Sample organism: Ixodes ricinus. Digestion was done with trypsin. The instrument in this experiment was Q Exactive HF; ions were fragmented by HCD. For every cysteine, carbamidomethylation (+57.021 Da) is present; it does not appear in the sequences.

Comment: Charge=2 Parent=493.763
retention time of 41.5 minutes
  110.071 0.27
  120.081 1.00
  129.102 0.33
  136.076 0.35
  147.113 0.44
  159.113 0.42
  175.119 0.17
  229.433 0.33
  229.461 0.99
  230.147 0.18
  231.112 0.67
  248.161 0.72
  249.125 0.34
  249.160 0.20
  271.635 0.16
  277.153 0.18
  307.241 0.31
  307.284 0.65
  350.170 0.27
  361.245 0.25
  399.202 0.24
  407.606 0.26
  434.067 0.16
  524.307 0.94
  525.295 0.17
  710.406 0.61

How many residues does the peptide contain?
Residues: 8.

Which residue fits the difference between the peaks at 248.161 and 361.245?
That is a gap of 113.084, so it matches leucine or isoleucine (L/I) (residue mass 113.084).

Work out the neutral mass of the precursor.
From (m/z − 1.00728) × 2 we get 985.511 Da.

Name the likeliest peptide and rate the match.
EFSVYLTK (99%)

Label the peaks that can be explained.
120.08 immonium F | 129.10 y1-H2O+ | 136.08 immonium Y | 147.11 y1+ | 230.15 y2-H2O+ | 248.16 y2+ | 249.13 a2+ | 249.16 YL-CO internal | 277.15 YL internal | 350.17 SVY internal | 361.25 y3+ | 524.31 y4+ | 710.41 y6+

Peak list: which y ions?
y1, y2, y3, y4 and y6.

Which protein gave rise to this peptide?
Aspartate aminotransferase, mitochondrial (V5GX81), residues 361 to 368.

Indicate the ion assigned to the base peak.
m/z 120.081 = immonium F; the immonium ion of phenylalanine.